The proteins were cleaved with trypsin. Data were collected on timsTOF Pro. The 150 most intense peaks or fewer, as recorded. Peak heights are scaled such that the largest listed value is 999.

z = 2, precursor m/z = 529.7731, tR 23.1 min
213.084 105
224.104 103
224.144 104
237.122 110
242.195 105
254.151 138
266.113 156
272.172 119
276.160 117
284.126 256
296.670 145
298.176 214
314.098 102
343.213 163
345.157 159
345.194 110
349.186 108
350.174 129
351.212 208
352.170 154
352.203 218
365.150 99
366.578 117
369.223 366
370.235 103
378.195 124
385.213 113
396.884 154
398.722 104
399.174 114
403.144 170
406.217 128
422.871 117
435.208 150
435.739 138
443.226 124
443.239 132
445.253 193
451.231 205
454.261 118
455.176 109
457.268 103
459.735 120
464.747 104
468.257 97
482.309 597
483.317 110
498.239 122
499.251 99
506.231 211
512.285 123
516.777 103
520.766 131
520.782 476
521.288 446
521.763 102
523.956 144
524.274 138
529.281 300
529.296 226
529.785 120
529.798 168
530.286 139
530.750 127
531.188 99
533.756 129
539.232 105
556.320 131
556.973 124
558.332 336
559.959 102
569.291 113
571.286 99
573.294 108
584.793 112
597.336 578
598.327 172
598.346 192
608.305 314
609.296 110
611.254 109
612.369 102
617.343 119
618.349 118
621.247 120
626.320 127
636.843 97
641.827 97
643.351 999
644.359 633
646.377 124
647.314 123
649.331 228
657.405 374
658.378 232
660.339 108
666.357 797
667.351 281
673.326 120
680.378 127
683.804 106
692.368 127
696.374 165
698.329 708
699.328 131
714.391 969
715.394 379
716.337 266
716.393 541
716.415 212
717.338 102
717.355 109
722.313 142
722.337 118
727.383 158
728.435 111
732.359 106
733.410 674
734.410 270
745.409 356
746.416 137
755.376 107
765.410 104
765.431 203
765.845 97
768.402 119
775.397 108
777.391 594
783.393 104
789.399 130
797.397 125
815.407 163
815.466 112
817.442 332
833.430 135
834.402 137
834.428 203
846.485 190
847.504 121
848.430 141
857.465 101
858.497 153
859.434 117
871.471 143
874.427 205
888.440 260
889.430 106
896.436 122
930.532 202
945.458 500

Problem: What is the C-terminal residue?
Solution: Arginine, written R.

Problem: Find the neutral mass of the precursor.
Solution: In daltons, 1057.532, from (m/z − 1.00728) × 2.

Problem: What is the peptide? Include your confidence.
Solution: LGC[+71.0371]ASVNAPR
Reliability: 99%

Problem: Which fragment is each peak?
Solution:
mz,ion
272.172,y2+
343.213,y3+
345.157,b3+
349.186,y7-NH3++
520.766,prec-H2O++
556.320,y5+
626.320,y6-NH3+
643.351,y6+
644.359,y6+ isotope
696.374,y7-H2O+
698.329,b7-H2O+
699.328,b7-H2O+ isotope
714.391,y7+
715.394,y7+ isotope
716.337,b7+
717.338,b7+ isotope
888.440,y8+
945.458,y9+

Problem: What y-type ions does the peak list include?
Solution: y2, y3, y5, y6, y7, y8 and y9.